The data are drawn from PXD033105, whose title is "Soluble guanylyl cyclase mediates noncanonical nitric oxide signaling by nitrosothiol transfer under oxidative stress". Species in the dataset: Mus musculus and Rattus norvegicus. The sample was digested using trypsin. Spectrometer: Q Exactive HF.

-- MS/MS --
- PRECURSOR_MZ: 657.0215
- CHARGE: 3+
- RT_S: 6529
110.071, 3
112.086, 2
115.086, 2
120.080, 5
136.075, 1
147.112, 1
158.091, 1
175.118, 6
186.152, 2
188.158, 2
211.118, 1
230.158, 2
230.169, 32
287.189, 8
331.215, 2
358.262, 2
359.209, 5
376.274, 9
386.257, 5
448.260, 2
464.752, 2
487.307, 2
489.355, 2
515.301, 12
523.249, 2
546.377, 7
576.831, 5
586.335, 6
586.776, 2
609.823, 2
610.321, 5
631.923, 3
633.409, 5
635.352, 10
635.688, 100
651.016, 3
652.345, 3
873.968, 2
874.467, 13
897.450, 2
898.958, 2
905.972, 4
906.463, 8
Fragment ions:
- prec-CH4SO+++, 635.688
- whole tag, 230.169
- b3, 515.301
- y1, 376.274
- b1, 287.189
- y3, 546.377
- b4, 586.335
- b2, 386.257
- y4, 633.409
- Imm-F, 120.080
- prec-H2O+++, 651.016
- b7++, 464.752
- a3, 487.307
- b9-NH3++, 586.776
- y2, 489.355
- a2, 358.262
- Imm-R-NH3, 112.086
Possible sequences:
#1 (+229.16)-GVEAARDNM(+15.99)FSGLK(+229.16) (confident)
Elemental formula: C79[13C]8H143N21[15N]2O26S; Theoretical neutral mass: 1968.0504 Da; Precursor error: -3.9 ppm; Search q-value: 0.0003; Source protein: Glucose-6-phosphate isomerase (Gpi, Q6P6V0); Protein's organism: Rattus norvegicus; Measured neutral mass: 1968.043 Da